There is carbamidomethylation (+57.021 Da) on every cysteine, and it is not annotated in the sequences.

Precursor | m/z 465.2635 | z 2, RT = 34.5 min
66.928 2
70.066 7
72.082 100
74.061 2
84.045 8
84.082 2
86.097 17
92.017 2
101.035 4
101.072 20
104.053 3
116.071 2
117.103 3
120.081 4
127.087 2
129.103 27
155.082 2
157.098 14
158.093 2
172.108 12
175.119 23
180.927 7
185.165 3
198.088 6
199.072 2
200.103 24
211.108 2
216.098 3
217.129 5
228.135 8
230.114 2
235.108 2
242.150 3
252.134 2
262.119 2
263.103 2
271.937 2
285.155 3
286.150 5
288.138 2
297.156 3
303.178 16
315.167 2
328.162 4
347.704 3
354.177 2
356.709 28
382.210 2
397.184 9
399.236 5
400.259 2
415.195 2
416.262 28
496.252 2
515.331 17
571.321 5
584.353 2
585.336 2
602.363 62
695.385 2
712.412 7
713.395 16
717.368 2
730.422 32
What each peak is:
| m/z | ion |
|---|---|
| 72.082 | imm. V |
| 602.363 | y5 |
| 730.422 | y6 |
| 356.709 | y6-H2O++ |
| 416.262 | y3 |
| 200.103 | b2 |
| 175.119 | y1 |
| 101.072 | imm. Q |
| 86.097 | imm. L/I |
| 515.331 | y4 |
| 303.178 | y2 |
| 713.395 | y6-NH3 |
| 172.108 | a2 |
| 397.184 | b4-H2O |
| 84.045 | imm. Q-NH3 |
| 228.135 | int VQ |
| 712.412 | y6-H2O |
| 198.088 | int QS-H2O |
| 286.150 | y2-NH3 |
| 399.236 | y3-NH3 |
| 101.035 | b1 |
| 328.162 | b3 |
| 297.156 | int VQS-H2O |
| 216.098 | int QS |
| 242.150 | int LQ |
| 584.353 | y5-H2O |
| 585.336 | y5-NH3 |
| 158.093 | y1-NH3 |
| 315.167 | int VQS |
| 415.195 | b4 |
| 496.252 | b5-H2O |
Top hit: [+43.0058]-GVQSVLQR (confidence 90%)
Theoretical neutral mass: 928.5090 Da
Mass error: +3.7 ppm
Intensity explained: 79%
Bonds covered: 7 of 7
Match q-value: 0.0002
Protein: ATP synthase subunit beta (atpD, A0A0S4KNY5)
Position in protein: 376-383
Order not shown by the fragments: none

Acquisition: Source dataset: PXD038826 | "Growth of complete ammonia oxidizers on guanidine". Sample origin: Candidatus Nitrospira inopinata. Cleaved with trypsin. Setup: Q Exactive HF, HCD.